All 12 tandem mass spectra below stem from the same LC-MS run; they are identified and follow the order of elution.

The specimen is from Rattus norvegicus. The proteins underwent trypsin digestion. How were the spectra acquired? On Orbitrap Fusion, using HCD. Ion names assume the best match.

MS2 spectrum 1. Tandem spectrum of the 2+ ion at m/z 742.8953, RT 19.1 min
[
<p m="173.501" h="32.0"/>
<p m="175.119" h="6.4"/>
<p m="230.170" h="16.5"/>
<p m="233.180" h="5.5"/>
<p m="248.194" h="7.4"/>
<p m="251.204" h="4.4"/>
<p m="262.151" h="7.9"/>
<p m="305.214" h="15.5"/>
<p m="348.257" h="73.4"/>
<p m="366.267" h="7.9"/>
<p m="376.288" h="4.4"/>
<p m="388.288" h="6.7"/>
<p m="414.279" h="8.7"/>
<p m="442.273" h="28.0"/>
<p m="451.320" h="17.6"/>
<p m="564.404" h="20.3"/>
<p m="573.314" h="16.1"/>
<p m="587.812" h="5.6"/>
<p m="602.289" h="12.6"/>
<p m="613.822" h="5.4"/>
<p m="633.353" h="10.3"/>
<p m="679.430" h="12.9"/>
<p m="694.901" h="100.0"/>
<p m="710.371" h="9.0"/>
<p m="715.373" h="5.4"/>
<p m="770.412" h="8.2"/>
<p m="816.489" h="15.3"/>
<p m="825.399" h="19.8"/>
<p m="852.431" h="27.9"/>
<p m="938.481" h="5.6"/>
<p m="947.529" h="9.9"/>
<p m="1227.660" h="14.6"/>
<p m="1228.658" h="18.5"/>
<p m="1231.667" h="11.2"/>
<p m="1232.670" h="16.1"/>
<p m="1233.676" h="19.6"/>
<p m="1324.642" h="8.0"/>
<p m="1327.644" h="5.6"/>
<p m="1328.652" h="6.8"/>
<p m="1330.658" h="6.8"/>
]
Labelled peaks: y8 852.43; whole tag 305.21; y6 602.29; b3 633.35; b4 770.41; y2 262.15; y1 175.12; y7 715.37
Proposed sequence: (+304.21)-NVDHLPGGESR (0.90)
Formula: C56[13C]7H102N18[15N]2O21

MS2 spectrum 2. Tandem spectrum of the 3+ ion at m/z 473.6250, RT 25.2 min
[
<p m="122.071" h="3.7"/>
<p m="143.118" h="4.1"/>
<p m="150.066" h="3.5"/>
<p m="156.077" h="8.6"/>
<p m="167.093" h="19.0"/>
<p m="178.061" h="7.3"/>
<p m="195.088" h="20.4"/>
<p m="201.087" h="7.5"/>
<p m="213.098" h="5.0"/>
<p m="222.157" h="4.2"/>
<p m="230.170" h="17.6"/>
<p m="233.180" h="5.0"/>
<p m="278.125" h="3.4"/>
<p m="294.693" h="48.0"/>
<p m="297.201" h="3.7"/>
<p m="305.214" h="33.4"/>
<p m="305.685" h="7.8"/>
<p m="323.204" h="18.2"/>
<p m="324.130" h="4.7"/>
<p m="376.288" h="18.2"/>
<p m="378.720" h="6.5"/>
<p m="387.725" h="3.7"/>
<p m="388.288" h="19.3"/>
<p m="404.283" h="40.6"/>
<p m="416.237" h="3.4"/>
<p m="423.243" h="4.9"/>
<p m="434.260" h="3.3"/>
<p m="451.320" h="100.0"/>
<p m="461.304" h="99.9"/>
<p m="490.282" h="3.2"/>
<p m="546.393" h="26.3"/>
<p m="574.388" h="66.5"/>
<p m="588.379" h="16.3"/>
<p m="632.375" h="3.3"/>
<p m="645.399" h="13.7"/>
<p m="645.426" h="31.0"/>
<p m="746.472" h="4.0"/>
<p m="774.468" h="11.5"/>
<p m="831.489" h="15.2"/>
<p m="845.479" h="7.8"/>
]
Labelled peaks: y1 451.32; b2 461.30; b3 574.39; y2^2 294.69; b1 404.28; whole tag 305.21; b4 645.43; a3 546.39; GH internal 195.09; GH-28 internal 167.09; y3^2 323.20; a1 376.29; y2 588.38; b6 831.49; y3 645.40; b5 774.47; y5 845.48; AE internal 201.09; y4-18^2 378.72; y5^2 423.24; EGH internal 324.13; a5 746.47; y4^2 387.73
Proposed sequence: (+304.21)-VGIAEGHK(+304.21) (0.99)
Formula: C51[13C]14H109N13[15N]4O17

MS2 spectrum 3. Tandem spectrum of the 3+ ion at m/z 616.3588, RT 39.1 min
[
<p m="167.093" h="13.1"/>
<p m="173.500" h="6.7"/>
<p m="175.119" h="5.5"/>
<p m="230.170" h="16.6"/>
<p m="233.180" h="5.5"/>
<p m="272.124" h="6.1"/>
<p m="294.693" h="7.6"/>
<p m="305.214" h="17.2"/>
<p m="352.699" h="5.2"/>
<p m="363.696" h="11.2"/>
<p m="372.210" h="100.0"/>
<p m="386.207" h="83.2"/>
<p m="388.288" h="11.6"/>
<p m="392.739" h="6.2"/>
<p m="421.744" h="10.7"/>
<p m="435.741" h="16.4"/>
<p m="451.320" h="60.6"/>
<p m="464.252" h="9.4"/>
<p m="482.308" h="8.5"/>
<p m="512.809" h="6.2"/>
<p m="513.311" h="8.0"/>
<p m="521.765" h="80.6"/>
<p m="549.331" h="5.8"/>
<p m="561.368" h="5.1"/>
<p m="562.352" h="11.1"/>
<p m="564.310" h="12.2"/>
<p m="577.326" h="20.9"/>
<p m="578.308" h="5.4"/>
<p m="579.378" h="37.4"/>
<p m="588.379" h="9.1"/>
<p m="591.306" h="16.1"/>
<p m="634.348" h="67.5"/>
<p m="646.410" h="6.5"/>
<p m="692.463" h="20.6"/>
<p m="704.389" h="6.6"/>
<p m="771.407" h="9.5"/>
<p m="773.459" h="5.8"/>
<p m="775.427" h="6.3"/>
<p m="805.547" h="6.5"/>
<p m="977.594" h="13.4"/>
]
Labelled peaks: b5^2 386.21; b8^2 521.77; b4 634.35; y1 451.32; y2 579.38; b3 577.33; y3 692.46; whole tag 305.21; b6^2 435.74; y6 977.59; y2-17 562.35; b5 771.41; b7^2 464.25; y4 805.55; VGD internal 272.12; a3 549.33; b9^2 578.31; y2-18 561.37
Proposed sequence: (+304.21)-SGQGHVGDILQK(+304.21) (0.99)
Formula: C68[13C]14H137N19[15N]4O24
Looks chimeric with: (+304.21)-DGNLASTLGQHK(+304.21) (3+, m/z 617.02): y2 588.38; b3 591.31; b4 704.39; y4 773.46; b5 775.43

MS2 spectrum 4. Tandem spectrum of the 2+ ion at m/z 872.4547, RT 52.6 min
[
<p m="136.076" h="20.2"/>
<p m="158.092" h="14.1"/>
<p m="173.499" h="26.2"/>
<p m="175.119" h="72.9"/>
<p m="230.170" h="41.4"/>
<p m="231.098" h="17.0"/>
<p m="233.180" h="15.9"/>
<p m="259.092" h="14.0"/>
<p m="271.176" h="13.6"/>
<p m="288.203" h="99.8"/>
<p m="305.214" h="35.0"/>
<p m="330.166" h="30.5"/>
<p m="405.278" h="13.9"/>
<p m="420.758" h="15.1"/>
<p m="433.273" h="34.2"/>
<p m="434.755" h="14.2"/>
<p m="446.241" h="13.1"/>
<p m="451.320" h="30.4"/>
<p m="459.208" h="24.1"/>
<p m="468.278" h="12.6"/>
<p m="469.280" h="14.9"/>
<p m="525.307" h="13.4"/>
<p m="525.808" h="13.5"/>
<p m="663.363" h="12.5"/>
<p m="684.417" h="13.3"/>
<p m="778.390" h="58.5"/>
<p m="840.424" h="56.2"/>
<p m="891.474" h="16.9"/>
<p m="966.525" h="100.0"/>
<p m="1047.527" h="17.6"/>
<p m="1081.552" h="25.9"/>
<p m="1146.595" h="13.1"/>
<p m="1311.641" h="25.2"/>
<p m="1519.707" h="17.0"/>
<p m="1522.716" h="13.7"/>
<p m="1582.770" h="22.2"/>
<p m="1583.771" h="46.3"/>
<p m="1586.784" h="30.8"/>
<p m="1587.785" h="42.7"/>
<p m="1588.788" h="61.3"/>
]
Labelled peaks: y8 966.53; y2 288.20; y1 175.12; b4 778.39; whole tag 305.21; b1 433.27; y9 1081.55; y11 1311.64; TEDI internal 459.21; Y immonium 136.08; b7-18 1047.53; TE internal 231.10; b5 891.47; y1-17 158.09; a1 405.28; y2-17 271.18; b8-18 1146.60; b3 663.36
Proposed sequence: (+304.21)-QTEDISSVYEIR (0.99)
Formula: C69[13C]7H123N17[15N]2O27

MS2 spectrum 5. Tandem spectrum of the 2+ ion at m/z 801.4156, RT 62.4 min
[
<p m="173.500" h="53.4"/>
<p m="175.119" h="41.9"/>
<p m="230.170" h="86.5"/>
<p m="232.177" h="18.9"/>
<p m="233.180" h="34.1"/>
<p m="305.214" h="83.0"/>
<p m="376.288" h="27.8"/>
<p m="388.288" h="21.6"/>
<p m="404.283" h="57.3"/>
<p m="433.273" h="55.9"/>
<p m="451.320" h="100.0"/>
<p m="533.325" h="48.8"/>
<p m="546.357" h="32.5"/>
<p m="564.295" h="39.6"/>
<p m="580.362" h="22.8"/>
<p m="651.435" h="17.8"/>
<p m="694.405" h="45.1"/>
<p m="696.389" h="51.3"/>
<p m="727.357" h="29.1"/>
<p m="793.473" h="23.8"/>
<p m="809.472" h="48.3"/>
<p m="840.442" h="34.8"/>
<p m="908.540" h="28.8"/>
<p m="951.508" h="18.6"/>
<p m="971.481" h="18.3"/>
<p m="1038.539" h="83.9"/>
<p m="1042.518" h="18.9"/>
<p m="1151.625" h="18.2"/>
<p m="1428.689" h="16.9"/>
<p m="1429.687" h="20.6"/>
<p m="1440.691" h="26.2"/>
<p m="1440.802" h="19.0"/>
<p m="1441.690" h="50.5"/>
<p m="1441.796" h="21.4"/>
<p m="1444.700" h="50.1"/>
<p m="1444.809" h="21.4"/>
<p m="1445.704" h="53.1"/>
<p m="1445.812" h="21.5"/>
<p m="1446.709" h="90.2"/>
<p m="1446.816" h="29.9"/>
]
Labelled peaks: y9 1038.54; whole tag 305.21; y1 175.12; b3 564.30; b5 840.44; b4 727.36; b7 1042.52; b6 971.48
Proposed sequence: (+304.21)-GSDYLMALGSQR (0.99)
Formula: C62[13C]7H113N17[15N]2O22S

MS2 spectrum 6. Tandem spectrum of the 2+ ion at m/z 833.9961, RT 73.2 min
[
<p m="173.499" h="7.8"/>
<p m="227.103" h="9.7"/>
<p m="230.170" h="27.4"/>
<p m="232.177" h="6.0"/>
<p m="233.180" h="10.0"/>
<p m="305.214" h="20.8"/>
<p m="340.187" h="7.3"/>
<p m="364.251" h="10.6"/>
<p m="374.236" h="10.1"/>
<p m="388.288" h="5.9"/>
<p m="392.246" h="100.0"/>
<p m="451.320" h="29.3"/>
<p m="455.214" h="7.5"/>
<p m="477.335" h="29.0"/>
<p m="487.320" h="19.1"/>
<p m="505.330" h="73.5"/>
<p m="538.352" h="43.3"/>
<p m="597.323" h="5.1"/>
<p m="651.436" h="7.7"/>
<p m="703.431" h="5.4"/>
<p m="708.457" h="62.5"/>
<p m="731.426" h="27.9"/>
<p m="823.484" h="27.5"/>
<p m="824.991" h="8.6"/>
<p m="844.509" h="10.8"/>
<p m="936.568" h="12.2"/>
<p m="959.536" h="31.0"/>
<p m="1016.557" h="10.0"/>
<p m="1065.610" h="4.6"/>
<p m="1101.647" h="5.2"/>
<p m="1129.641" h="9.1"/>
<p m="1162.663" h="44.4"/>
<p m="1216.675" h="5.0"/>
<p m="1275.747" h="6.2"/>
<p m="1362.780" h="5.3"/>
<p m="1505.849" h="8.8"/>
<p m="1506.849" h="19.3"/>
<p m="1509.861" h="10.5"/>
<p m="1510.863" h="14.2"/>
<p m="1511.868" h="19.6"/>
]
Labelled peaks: b1 392.25; b2 505.33; y4 708.46; y8 1162.66; y2 538.35; b6 959.54; y1 451.32; a2 477.34; b4 731.43; y5 823.48; whole tag 305.21; b2-18 487.32; y6 936.57; b5 844.51; a1 364.25; b7 1016.56; PE internal 227.10; b8 1129.64; prec-18^2 824.99; y3 651.44; PEID internal 455.21; LPE internal 340.19; y9 1275.75; a4 703.43; a8 1101.65; b9 1216.68; y7 1065.61
Proposed sequence: (+304.21)-SLPEIDGLSK(+304.21) (0.99)
Formula: C62[13C]14H129N13[15N]4O23

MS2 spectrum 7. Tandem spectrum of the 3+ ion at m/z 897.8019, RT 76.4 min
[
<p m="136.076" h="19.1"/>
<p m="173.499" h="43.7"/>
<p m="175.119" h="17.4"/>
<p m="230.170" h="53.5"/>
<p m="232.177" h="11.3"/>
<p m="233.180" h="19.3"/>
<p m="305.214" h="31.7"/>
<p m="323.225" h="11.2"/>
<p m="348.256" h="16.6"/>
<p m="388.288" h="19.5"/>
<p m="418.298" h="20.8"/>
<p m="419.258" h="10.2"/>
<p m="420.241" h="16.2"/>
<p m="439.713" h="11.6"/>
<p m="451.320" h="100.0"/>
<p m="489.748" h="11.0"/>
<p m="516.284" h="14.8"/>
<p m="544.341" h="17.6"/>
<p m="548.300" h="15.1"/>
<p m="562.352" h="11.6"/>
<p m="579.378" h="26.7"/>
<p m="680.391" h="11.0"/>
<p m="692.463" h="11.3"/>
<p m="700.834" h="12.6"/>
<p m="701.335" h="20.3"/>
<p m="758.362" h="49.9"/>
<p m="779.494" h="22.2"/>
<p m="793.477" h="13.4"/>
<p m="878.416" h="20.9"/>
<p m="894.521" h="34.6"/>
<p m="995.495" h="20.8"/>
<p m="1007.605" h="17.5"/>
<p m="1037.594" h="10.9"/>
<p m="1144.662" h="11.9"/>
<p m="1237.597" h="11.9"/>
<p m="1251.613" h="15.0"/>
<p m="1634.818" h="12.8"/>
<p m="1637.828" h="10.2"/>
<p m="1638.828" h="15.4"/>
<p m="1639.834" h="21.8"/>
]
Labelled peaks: y1 451.32; y5 894.52; whole tag 305.21; y2 579.38; y4 779.49; b6-18 878.42; b7 995.50; Y immonium 136.08; y6 1007.61; b2 548.30; b9 1237.60; y7 1144.66; y2-17 562.35; y3 692.46; b1 419.26
Proposed sequence: (+304.21)-NESSSSVQNYFHLDSLQK(+304.21) (0.99)
Formula: C105[13C]14H185N27[15N]4O39

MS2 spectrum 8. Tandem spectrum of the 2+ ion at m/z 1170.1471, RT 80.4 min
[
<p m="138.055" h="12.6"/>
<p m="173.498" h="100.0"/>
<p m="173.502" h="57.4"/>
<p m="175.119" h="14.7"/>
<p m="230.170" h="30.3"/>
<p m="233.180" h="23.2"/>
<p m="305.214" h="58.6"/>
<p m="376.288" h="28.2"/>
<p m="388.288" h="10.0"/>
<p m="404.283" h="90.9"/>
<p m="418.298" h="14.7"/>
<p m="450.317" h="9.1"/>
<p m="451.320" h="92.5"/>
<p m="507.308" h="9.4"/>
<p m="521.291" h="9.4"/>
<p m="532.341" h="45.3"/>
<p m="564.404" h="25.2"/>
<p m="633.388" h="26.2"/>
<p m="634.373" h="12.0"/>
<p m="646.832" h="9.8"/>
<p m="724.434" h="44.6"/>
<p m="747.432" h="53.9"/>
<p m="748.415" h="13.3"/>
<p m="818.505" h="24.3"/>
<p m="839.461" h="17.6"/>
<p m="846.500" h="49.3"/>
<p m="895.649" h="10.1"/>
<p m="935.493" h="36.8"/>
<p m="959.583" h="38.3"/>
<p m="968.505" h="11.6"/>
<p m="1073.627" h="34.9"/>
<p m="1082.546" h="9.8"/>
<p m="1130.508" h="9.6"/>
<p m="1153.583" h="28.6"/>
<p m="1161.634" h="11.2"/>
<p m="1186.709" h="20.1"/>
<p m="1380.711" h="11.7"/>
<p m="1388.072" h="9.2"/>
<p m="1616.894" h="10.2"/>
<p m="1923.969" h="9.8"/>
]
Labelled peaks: y1 451.32; b1 404.28; whole tag 305.21; b4 747.43; b5 846.50; b2 532.34; y3 724.43; b6 959.58; b7 1073.63; y7 1153.58; a1 376.29; b3 633.39; y2 564.40; a5 818.51; b8 1186.71; y4 839.46; y9 1380.71; y5 968.51; prec-17^2 1161.63; y6 1082.55
Proposed sequence: (+304.21)-VQTNVLNIANEDC(+57.02)IK(+304.21) (0.99)
Formula: C88[13C]14H173N23[15N]4O32S

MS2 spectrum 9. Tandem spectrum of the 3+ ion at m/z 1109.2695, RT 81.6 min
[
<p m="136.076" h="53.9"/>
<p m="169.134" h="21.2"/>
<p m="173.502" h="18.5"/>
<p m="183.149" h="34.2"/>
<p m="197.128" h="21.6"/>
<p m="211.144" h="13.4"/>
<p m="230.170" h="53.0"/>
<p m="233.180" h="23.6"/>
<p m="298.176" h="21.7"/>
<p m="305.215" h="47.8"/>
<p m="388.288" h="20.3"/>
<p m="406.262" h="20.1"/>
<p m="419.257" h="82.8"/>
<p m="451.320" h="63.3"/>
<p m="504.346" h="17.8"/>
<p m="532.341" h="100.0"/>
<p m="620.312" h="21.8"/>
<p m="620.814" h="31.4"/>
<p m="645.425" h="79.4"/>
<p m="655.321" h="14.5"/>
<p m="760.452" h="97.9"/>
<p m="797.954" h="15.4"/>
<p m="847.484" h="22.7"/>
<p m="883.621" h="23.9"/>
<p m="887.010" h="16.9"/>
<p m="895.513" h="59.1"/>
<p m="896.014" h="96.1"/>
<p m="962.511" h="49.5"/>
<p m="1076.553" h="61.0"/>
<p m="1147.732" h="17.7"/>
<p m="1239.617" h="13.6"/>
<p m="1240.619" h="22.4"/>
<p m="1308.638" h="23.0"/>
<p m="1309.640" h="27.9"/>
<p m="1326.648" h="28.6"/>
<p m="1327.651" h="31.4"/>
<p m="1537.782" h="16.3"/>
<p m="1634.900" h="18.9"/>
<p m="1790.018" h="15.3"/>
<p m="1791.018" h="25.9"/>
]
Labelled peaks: b2 532.34; b4 760.45; y10^2 M+1 896.01; b1 419.26; b3 645.43; y1 451.32; b7 1076.55; y10^2 895.51; Y immonium 136.08; b6 962.51; whole tag 305.22; PI-28 internal 183.15; b9 M+1 1327.65; b9 1326.65; b9-18 M+1 1309.64; y10 M+1 1791.02; y2 883.62; b9-18 1308.64; b5 847.48; SPI internal 298.18; PV internal 197.13; PV-28 internal 169.13; a2 504.35; y4 1147.73; y10 1790.02; b8 1239.62; PI internal 211.14
Proposed sequence: (+304.21)-NILDSDNYSPIPVTSEETYK(+304.21)K(+304.21) (0.99)
Formula: C130[13C]21H240N28[15N]6O48

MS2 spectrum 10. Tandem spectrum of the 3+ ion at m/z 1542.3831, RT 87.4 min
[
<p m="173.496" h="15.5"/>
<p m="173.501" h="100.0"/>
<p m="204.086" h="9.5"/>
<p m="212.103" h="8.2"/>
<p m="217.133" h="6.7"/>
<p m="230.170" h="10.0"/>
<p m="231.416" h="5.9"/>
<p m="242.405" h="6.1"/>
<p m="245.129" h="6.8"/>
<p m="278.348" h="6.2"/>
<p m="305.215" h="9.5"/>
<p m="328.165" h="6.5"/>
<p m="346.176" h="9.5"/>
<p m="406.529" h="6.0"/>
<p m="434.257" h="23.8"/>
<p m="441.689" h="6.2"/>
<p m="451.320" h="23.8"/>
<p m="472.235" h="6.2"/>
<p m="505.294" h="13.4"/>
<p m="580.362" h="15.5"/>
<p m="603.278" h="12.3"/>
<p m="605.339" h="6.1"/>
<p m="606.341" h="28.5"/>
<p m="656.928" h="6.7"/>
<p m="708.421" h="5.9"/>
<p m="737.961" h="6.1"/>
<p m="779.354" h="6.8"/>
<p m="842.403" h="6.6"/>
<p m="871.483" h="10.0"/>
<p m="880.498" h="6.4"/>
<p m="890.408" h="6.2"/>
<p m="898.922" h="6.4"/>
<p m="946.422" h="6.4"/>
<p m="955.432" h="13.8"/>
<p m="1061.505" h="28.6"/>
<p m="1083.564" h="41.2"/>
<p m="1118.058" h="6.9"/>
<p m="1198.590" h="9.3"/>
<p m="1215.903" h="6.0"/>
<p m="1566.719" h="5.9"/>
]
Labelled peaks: y6 1083.56; b7 1061.51; b3 606.34; y1 451.32; b1 434.26; y2 580.36; b2 505.29; PFTAAD internal 603.28; y4 871.48; PTF internal 346.18; whole tag 305.22; y7 1198.59; PTF-18 internal 328.17; y3 708.42
Proposed sequence: (+304.21)-EATPENDPNYFM(+15.99)NEPTFYTSDGVPFTAADPDYQEK(+304.21) (0.90)
Formula: C194[13C]14H296N42[15N]4O71S

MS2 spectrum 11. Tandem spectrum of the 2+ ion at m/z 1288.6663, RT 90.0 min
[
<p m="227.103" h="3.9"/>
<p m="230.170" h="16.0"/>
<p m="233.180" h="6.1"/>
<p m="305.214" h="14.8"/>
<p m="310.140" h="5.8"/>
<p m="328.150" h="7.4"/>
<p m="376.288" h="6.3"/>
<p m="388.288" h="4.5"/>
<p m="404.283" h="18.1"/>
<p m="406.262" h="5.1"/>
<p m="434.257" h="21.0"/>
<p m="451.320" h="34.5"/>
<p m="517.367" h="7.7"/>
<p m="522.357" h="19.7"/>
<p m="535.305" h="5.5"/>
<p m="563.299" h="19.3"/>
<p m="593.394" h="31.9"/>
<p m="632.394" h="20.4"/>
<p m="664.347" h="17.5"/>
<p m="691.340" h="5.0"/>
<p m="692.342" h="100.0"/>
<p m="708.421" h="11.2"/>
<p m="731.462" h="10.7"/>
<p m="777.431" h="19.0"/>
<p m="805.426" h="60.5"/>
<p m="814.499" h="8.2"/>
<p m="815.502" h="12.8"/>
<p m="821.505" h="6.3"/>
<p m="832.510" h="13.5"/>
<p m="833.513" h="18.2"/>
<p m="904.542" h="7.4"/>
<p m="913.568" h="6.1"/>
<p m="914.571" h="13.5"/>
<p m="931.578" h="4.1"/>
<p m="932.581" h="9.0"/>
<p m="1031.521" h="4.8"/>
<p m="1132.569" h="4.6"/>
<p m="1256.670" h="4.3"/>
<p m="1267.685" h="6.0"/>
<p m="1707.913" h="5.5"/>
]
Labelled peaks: b3 692.34; b4 805.43; y1 451.32; y3 593.39; b1 434.26; y2 522.36; b2 563.30; a4 777.43; a3 664.35; whole tag 305.21; y4 708.42; y6-64 904.54; PET internal 328.15; y5 821.51; y9-64 1267.69; PET-18 internal 310.14; y13-64 1707.91; a2 535.31; a1 406.26; b6 1031.52; b7 1132.57; prec-64^2 1256.67; PE internal 227.10
Proposed sequence: (+304.21)-EEEIPETISFEM(+15.99)LDAAK(+304.21) (0.99)
Formula: C101[13C]14H184N20[15N]4O39S

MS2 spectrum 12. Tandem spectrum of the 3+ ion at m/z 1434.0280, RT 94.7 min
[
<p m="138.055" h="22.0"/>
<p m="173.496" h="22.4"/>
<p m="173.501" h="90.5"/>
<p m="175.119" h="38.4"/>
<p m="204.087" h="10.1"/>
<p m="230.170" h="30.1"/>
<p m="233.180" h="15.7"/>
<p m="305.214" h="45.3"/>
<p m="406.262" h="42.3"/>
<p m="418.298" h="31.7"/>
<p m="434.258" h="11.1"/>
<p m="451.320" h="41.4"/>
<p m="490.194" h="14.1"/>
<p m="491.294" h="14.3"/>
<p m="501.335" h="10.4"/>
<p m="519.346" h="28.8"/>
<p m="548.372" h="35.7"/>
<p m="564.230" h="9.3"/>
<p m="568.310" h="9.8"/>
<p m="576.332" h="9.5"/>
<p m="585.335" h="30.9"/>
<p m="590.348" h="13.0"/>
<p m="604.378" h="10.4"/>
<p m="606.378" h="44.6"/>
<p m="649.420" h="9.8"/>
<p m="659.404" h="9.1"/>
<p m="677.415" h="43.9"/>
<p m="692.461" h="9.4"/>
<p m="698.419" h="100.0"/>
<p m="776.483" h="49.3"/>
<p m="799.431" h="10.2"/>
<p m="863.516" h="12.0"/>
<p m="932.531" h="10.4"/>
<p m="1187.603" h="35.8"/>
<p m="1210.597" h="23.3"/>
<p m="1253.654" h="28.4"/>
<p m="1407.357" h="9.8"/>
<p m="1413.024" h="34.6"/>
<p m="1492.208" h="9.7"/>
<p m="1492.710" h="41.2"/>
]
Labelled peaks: y6 698.42; b5 776.48; whole tag 305.21; b3 606.38; b4 677.42; b1 406.26; y1 175.12; y10 1187.60; y5 585.34; b2 519.35; b10 1253.65; PYND internal 490.19; b6 863.52; b2-18 501.34; b7-18 932.53; y5-17 568.31; a4 649.42; PTSYD internal 564.23; b4-18 659.40
Proposed sequence: (+304.21)-TLSAVSSSTDPTSYDGFGPFM(+15.99)PGFETIPYNDLPALER (0.90)
Formula: C187[13C]7H288N42[15N]2O64S